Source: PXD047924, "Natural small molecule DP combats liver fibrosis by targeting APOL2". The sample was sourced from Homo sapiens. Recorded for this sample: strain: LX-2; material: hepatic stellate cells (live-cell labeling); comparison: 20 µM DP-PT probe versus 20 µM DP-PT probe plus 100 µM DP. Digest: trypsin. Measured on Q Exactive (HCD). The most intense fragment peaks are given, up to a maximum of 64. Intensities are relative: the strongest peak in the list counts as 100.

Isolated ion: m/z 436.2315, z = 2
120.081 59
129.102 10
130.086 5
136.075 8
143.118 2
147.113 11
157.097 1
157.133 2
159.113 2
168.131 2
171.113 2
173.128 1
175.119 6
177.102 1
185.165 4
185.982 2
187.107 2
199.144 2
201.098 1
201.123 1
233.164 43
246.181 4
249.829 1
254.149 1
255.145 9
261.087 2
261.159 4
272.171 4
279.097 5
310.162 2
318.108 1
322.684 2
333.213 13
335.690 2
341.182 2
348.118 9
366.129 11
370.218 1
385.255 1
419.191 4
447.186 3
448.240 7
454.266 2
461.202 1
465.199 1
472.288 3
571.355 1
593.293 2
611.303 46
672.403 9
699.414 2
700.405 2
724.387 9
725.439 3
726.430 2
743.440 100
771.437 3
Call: FIYDSVK - 99%
PTMs: none | Chemical formula: C42H62N8O12 | Precursor mass error: -0.3 ppm | Share of listed intensity explained: 57% | Cleavages seen: 6 of 6 | Source protein: Solute carrier family 25 member 3 (SLC25A3, Q00325) | Protein positions: 331-337 | Species: Homo sapiens | Precursor neutral mass: 870.448 Da | Order not fixed by the main ion series: none
Peak identities: imm. F (120.08) | y1-H2O (129.10) | y1-NH3 (130.09) | imm. Y (136.08) | y1 (147.11) | internal SV-CO (159.11) | internal SV (187.11) | a2 (233.16) | y2 (246.18) | b2 (261.16) | internal YD (279.10) | y3 (333.21) | internal YDS-H2O (348.12) | internal YDS (366.13) | y4 (448.24) | internal YDSV (465.20) | y5-H2O (593.29) | y5 (611.30) | y6 (724.39)